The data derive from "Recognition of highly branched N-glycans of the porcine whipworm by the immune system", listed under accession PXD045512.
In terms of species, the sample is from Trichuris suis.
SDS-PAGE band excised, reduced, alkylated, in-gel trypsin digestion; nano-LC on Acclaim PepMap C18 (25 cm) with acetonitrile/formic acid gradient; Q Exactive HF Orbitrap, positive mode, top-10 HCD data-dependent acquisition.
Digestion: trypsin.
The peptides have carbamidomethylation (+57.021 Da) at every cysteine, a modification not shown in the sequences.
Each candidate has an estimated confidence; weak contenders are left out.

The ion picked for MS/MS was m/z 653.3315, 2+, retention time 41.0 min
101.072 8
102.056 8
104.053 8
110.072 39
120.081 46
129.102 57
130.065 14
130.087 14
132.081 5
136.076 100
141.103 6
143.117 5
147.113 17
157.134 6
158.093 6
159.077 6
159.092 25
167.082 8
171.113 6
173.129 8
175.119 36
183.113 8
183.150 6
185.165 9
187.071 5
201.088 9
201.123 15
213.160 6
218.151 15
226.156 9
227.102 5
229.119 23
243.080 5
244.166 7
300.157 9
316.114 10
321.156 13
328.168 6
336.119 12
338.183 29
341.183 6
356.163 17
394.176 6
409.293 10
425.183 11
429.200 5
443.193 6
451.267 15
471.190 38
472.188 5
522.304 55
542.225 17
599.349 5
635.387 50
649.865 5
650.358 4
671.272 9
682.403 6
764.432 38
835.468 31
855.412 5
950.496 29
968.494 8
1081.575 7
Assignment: (pyro)-QMLDAEIAIYR, probability 99%
Mods: cyclisation to pyroglutamate on the N-terminus | Calculated monoisotopic mass: 1304.6435 Da | Bond coverage: 9 of 10 | Protein: Intermediate filament tail domain protein (M513_02789, A0A085MGI8) | Residues: 431-441 | Protein's organism: Trichuris suis | Measured neutral mass: 1304.648 Da | Stretches of unproven order: Q1-M2
Ions assigned: 101.07 is Q immonium, 102.06 is E immonium, 104.05 is M immonium, 136.08 is Y immonium, 158.09 is y1-NH3, 159.08 is int(DA-CO), 175.12 is y1, 187.07 is int(DA), 201.09 is int(AE), 201.12 is int(LD-CO), 229.12 is int(LD), 243.08 is b2, 300.16 is int(LDA), 316.11 is int(DAE), 321.16 is y2-NH3, 328.17 is a3, 338.18 is y2, 356.16 is b3, 429.20 is int(LDAE), 443.19 is a4, 451.27 is y3, 471.19 is b4, 522.30 is y4, 542.23 is b5, 635.39 is y5, 671.27 is b6, 764.43 is y6, 835.47 is y7, 950.50 is y8